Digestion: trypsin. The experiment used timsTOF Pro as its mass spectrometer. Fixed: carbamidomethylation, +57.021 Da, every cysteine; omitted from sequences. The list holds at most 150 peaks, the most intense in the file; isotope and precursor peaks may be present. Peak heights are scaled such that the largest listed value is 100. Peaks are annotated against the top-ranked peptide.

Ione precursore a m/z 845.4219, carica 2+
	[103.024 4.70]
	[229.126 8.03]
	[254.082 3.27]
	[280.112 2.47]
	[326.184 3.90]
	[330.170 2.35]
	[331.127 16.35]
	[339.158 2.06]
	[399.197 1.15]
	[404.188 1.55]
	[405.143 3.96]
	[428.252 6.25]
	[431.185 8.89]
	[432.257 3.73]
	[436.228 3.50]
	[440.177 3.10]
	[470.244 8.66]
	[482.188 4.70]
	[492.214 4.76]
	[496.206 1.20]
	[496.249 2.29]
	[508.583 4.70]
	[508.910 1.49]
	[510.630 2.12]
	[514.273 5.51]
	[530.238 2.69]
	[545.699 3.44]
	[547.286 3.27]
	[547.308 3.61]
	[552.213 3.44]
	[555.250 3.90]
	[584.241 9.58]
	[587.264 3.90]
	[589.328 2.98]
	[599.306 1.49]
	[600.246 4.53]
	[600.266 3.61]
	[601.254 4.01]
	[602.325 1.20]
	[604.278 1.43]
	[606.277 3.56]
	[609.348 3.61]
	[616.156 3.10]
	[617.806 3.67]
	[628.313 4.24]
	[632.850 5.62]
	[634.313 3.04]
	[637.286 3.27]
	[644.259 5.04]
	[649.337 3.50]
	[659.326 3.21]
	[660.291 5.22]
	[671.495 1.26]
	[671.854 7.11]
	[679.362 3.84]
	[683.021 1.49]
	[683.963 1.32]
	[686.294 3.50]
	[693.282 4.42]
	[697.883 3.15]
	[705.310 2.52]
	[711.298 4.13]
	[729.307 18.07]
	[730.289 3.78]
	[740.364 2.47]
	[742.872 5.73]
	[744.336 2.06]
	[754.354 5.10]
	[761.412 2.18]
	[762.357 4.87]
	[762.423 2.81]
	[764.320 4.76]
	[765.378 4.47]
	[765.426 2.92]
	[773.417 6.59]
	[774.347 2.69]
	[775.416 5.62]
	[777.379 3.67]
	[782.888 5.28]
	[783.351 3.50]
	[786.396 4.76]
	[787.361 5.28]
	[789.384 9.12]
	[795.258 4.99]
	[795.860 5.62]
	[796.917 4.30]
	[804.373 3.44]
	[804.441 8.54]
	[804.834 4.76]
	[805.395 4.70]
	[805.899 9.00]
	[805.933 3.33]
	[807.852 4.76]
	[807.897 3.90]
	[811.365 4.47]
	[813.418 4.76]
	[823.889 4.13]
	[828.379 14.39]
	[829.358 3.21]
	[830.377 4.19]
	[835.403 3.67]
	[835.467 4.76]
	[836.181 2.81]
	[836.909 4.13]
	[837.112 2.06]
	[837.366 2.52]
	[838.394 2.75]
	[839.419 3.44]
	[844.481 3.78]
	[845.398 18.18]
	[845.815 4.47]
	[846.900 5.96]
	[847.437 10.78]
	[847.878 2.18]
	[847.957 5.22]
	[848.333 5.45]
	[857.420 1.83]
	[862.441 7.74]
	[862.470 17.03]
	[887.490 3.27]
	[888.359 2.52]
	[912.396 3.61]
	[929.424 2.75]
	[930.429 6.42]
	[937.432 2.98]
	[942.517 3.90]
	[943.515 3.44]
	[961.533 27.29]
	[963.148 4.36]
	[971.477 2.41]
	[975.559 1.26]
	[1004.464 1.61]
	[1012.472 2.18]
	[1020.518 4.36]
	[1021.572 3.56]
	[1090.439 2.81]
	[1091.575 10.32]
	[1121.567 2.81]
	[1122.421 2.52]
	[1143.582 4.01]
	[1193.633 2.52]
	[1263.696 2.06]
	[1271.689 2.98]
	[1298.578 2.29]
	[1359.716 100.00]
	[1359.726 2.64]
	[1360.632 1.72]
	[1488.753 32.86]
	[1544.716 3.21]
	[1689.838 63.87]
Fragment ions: 432.257: y(4)+ | 547.286: y(5)+ | 761.412: y(7)+ | 862.470: y(8)+ | 961.533: y(9)+ | 1359.716: y(13)+ | 1488.753: y(14)+ | 331.127: b(3)+ | 600.266: b(6)+ | 729.307: b(7)+ | 828.379: b(8)+ | 929.424: b(9)+ | 671.854: y(13)-NH3++ | 482.188: b(5)-NH3+ | 711.298: b(7)-H2O+ | 912.396: b(9)-NH3+ | 1012.472: b(10)-H2O+ | 836.909: parent-NH3++ | 1689.838: parent+ | 330.170: int(TEV) | 599.306: int(PATEVT)
Peptide: SNEPATEVTTLDSGLR [good, 85%]
Monoisotopic mass: 1688.8217 Da | Intensity explained: 39% | Precursor neutral mass: 1688.829 Da | Residues the ladder does not order: S1-N2, P4-T6, T10-L11, S13-R16